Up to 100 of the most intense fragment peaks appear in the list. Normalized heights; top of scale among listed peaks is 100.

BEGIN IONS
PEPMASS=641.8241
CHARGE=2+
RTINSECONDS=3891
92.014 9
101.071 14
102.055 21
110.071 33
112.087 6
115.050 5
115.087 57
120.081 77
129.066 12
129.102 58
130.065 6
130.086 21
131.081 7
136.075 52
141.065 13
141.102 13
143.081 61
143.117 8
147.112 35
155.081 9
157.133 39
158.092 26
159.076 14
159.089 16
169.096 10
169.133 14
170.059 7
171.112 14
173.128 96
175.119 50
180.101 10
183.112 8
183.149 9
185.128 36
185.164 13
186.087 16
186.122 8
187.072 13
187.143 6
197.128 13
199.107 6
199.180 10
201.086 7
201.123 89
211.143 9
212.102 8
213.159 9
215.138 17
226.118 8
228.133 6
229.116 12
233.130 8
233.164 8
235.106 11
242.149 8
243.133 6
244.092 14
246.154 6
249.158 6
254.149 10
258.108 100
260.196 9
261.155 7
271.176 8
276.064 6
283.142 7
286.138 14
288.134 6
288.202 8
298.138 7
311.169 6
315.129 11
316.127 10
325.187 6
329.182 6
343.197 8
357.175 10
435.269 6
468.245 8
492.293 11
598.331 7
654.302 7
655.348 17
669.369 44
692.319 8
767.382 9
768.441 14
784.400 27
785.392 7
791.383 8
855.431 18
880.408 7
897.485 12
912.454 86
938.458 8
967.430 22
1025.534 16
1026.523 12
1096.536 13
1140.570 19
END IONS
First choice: AAGGEELYFVAR
Certainty: near certain
Alternative assignments: none close
Mods: none
Chemical formula: C58H87N15O18
Monoisotopic mass: 1281.6354 Da
Mass error: -1.3 ppm
Bond coverage: 8 of 11
Protein match: Thioredoxin domain-containing protein (PANT1444_LOCUS3038, A0A7S0E2L2)
Measured neutral mass: 1281.634 Da
Residues the ladder does not order: F9-V10
Peak labels: 102.055 immonium E, 112.087 immonium R-NH3, 115.087 a2, 120.081 immonium F, 136.075 immonium Y, 143.081 b2, 158.092 y1-NH3, 175.119 y1, 186.087 AGG internal, 244.092 GGE internal, 246.154 y2, 315.129 AGGE internal, 492.293 y4, 655.348 y5, 768.441 y6, 897.485 y7, 1026.523 y8, 1140.570 y10
Apparently also in the isolation window: LAASFVSDLSDR (2+, m/z 640.83): 185.128 b2, 343.197 b4, 692.319 y6, 791.383 y7, 938.458 y8

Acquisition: The material is from Phaeocystis antarctica. Enzyme: trypsin. The measurements were made on Q Exactive.